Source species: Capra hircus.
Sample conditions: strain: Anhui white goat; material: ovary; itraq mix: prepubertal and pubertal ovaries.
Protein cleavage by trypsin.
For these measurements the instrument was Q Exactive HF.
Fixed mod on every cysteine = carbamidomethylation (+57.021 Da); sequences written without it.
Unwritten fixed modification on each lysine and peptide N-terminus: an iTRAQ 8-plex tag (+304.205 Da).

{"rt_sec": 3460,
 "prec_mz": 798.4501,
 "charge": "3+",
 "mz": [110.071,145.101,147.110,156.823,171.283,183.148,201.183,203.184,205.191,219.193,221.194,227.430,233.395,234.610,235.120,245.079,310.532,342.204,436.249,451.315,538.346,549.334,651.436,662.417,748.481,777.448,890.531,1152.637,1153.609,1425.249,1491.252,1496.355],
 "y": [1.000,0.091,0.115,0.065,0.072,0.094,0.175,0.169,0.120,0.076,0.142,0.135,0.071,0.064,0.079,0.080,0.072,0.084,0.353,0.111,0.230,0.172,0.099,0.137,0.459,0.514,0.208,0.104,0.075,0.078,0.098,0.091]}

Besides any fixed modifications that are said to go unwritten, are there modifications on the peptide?
No modifications to list.

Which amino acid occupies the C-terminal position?
The residue is lysine (K).

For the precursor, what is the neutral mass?
(m/z − 1.00728) × 3 = 2392.328 Da.

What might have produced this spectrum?
MLLDIFDENLHPLSK
Confidence: 99%
Not ruled out: none found

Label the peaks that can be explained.
110.071 → imm H
235.120 → internal HP
436.249 → b1
451.315 → y1
538.346 → y2
549.334 → b2
651.436 → y3
662.417 → b3
748.481 → y4
777.448 → b4
890.531 → b5

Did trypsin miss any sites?
No missed cleavages.

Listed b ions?
b1, b2, b3, b4 and b5.

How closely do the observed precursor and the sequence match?
The theoretical m/z is 798.4501, which gives an error of 0.0 ppm.